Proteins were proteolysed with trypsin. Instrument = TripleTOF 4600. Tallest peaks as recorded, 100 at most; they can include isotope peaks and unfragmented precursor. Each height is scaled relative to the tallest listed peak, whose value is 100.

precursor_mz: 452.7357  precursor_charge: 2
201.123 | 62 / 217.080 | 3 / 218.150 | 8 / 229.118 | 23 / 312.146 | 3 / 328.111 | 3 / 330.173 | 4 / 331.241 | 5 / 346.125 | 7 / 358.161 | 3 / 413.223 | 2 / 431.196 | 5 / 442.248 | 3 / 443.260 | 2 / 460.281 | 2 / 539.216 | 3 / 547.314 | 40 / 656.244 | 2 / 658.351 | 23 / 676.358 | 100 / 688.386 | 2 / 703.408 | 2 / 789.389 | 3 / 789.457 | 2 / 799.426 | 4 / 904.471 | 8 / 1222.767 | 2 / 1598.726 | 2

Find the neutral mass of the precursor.
The neutral mass is 903.457 Da, from (m/z − 1.00728) × 2.

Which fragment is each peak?
y2 218.150, y3 331.241, y4 460.281, y5 547.314, y6 676.358, b2 229.118, b3 358.161, y4-NH3 443.260, y6-H2O 658.351, a2 201.123, a3 330.173, prec 904.471, int ESE 346.125

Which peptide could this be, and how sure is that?
DLESELAK
Certainty: probable, 95%
Could also be: n/a